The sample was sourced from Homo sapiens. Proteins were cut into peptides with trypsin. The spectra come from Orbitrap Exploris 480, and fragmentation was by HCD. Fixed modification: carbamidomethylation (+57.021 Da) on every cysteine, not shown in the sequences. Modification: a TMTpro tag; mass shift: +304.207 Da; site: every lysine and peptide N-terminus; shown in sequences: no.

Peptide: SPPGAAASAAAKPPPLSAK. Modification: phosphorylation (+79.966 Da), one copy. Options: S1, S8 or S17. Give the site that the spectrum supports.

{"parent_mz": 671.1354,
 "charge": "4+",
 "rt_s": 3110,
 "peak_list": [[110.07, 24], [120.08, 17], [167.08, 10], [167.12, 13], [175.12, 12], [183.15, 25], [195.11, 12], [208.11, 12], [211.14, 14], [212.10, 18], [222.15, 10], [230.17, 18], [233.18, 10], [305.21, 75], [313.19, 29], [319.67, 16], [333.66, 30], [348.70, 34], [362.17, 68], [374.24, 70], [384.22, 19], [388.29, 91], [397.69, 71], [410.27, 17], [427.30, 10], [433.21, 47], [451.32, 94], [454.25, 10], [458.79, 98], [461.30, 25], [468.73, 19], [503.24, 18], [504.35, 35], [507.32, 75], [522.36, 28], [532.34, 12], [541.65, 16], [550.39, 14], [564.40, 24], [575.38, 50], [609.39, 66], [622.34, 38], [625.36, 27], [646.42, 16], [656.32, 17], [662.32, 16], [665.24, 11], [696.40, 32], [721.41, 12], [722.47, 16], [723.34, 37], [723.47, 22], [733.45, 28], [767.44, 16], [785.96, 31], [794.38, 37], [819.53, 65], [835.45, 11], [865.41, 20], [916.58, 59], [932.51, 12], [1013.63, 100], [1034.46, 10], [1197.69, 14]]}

Putting the modification on S1 matches b4+ at 723.34, b5+ at 794.38 and b6+ at 865.41; putting it on S8 does not. The observation of y6++ at 458.79, y7++ at 507.32 and y7+ at 1013.63 is consistent with S1 and inconsistent with S17. Site: S1. Peptide: S[Phospho]PPGAAASAAAKPPPLSAK.

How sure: firm
Peaks accounted for: 167.12 -> PP-CO internal, 183.15 -> PL-CO internal, 195.11 -> PP internal, 211.14 -> PL internal, 305.21 -> tag ion, 410.27 -> y5++, 451.32 -> y1+, 458.79 -> y6++, 504.35 -> y2-H2O+, 507.32 -> y7++, 522.36 -> y2+, 575.38 -> AAK internal, 609.39 -> y3+, 625.36 -> b4-H3PO4+, 646.42 -> AAAK internal, 696.40 -> b5-H3PO4+, 722.47 -> y4+, 723.34 -> b4+, 723.47 -> y8++, 767.44 -> b6-H3PO4+, 785.96 -> b12-H3PO4++, 794.38 -> b5+, 819.53 -> y5+, 865.41 -> b6+, 916.58 -> y6+, 1013.63 -> y7+